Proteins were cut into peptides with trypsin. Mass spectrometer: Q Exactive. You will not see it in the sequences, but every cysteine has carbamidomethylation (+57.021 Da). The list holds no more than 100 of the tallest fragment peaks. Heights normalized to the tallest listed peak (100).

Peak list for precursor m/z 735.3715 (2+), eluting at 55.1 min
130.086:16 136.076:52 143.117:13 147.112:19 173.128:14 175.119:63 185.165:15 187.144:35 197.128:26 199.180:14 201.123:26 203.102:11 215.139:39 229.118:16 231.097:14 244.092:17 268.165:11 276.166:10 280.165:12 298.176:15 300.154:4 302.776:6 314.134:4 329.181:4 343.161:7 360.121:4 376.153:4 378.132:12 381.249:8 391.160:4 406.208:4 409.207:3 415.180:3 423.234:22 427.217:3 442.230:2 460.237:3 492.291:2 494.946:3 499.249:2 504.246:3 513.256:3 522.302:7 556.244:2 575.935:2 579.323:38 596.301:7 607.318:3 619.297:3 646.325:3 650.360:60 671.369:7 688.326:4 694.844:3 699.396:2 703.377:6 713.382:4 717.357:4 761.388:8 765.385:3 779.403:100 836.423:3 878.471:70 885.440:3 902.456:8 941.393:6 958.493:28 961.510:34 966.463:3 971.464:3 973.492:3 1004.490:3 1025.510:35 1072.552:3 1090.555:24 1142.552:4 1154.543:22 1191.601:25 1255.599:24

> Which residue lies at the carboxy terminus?
R, arginine.

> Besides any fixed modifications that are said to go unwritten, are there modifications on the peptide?
No reportable modification.

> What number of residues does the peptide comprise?
Its length is 13 residues.

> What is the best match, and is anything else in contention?
ITTEMVESGVFTR, probability 99%

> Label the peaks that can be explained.
175.119 = y1, 215.139 = b2, 579.323 = y5, 187.144 = a2, 1025.510 = y9, 197.128 = b2-H2O, 1255.599 = y11, 1154.543 = y10, 423.234 = y3, 298.176 = b3-H2O, 276.166 = y2, 522.302 = y4, 406.208 = y3-NH3, 504.246 = y9-H2O++, 513.256 = y9++, 619.297 = y11-H2O++, 427.217 = b4-H2O

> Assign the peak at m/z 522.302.
The peak at m/z 522.302 comes from y4, that is, the last 4 residues (VFTR), charge 1+.

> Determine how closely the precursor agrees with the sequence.
The m/z calculates to 735.3689, so the error is +3.6 ppm.

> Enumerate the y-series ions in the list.
y1, y2, y3, y4, y5, y9, y10 and y11.

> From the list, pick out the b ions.
b2.